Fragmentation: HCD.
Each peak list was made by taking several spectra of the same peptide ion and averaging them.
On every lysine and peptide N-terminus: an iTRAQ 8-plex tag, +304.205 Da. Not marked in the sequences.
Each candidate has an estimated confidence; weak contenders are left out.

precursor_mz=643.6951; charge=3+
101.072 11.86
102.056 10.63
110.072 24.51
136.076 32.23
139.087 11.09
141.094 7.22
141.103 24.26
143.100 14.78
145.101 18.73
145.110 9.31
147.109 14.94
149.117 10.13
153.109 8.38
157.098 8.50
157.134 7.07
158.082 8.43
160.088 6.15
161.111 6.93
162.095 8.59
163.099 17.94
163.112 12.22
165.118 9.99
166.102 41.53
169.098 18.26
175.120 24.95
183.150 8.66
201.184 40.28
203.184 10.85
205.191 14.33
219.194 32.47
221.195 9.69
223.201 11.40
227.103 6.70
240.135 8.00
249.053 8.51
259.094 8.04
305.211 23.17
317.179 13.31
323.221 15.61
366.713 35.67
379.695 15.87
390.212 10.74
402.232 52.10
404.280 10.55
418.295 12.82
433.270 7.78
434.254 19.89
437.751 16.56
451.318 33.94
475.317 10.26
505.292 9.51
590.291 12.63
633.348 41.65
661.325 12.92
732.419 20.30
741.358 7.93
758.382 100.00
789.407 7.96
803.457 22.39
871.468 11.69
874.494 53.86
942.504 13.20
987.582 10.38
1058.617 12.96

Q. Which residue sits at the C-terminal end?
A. That is arginine (R).

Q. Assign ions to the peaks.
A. 175.120 y1 +R | 390.212 y3 +SQ | 590.291 y5 +AE | 661.325 y6 +A | 758.382 y7 +P | 379.695 y7++ | 871.468 y8 +I | 942.504 y9 +A | 434.254 b1 +E | 505.292 b2 +A | 633.348 b3 +Q | 732.419 b4 +V | 803.457 b5 +A | 874.494 b6 +A | 987.582 b7 +L | 1058.617 b8 +A | 741.358 y7-NH3 | 240.135 internal-PAA | 101.072 imm. Q | 102.056 imm. E | 305.211 whole tag

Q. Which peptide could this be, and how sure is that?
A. EAQVAALAIPAAESQR
Confidence in the match: secure

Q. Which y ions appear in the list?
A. y1, y3, y5, y6, y7, y8 and y9.

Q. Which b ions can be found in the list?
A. b1, b2, b3, b4, b5, b6, b7 and b8.

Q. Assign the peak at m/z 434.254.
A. Peak m/z 434.254 -> b1: the first residue (E), charge 1+.